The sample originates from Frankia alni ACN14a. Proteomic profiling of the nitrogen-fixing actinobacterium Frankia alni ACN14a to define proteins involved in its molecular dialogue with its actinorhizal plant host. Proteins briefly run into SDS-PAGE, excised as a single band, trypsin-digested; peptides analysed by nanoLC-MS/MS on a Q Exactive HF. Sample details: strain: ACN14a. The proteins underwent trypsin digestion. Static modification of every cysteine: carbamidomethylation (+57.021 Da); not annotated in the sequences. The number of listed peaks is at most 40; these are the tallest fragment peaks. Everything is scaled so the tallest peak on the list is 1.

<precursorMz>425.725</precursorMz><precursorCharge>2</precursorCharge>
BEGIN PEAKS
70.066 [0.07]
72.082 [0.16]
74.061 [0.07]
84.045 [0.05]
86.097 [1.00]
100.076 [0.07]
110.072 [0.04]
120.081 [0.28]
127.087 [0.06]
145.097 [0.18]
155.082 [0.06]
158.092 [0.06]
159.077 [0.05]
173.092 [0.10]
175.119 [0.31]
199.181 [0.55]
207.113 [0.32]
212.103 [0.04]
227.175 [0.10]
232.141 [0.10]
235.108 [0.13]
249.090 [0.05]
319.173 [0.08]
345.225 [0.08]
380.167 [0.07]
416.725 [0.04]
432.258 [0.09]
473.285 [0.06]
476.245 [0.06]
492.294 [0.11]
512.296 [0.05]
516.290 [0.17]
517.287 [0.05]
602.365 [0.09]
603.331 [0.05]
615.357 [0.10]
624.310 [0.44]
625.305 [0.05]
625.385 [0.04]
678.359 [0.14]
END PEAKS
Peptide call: M[Oxidation]TGLLSGR 90%; alternatively ATGEFIGR 10%
Mods: oxidation on M1 | Calculated monoisotopic mass: 849.4378 Da | Bond coverage: 5 of 7 | Protein match: Elongation factor G (FRAAL2131, Q0RNV6) | Location: 162-169 | Organism: Frankia alni | Precursor neutral mass: 849.435 Da
Assignments under the best match:
- 175.119: y1
- 232.141: y2
- 319.173: y3
- 432.258: y4
- 602.365: y6
- 249.090: b2
- 158.092: y1-NH3
- 416.725: precursor-H2O++
- 74.061: imm T
- 86.097: imm L/I